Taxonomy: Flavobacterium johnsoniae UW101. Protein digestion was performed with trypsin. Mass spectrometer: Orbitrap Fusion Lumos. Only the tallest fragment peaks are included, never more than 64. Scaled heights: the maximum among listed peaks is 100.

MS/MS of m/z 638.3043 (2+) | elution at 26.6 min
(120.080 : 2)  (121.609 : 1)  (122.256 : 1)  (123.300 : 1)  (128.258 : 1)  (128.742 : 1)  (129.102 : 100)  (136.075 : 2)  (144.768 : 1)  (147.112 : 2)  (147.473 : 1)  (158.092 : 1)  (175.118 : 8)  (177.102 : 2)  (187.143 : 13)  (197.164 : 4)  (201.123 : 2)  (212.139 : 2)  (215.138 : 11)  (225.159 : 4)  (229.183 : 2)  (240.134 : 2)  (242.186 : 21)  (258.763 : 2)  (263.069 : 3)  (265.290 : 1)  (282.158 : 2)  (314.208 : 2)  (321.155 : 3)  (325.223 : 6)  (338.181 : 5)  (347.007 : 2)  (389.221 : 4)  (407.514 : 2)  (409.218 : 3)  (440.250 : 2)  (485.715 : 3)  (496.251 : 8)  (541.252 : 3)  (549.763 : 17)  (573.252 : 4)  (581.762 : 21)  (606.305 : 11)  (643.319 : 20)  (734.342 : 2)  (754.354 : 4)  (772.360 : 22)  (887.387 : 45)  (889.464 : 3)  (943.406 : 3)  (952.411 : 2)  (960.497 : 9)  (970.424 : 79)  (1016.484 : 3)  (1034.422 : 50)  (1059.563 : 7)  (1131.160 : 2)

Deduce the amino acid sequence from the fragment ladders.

The precursor at m/z 638.3043, charge 2+, has a neutral mass of 1274.594 Da.

In the y series, reading runs from the C-terminus and begins at water plus a proton (19.018):
y1 175.118: +156.100 = R
y2 338.181: +163.063 = Y
y3 409.218: +71.037 = A
y4 496.251: +87.033 = S
y5 643.319: +147.068 = F
y6 772.360: +129.041 = E
y7 887.387: +115.027 = D
y8 1034.422: +147.035 = M(+15.99)
From the last y ion up to MH+: 241.18 = possibly K + L/I (order not shown)

Here is the b series, read from the N-terminus and starting from a proton (1.007):
b2 242.186: +241.179 = possibly K + L/I (order not shown)
b3 389.221: +147.035 = M(+15.99)

Sequence with mass gaps: [241.179]M(ox)DEFSAYR.

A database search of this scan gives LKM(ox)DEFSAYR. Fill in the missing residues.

LK accounts for the 241.179 gap (calc. 241.179).
Its calculated mass is 1274.597 Da, and the precursor gives 1274.594.

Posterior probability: 99%
Ion assignments:
  120.080 immonium F
  136.075 immonium Y
  158.092 y1-NH3
  175.118 y1
  225.159 b2-NH3
  242.186 b2
  263.069 int. M(ox)D
  321.155 y2-NH3
  325.223 b3-CH4SO
  338.181 y2
  389.221 b3
  409.218 y3
  440.250 b4-CH4SO
  496.251 y4
  549.763 y9-CH4SO++
  573.252 y9-NH3++
  581.762 y9++
  606.305 prec-CH4SO++
  643.319 y5
  754.354 y6-H2O
  772.360 y6
  887.387 y7
  970.424 y8-CH4SO
  1034.422 y8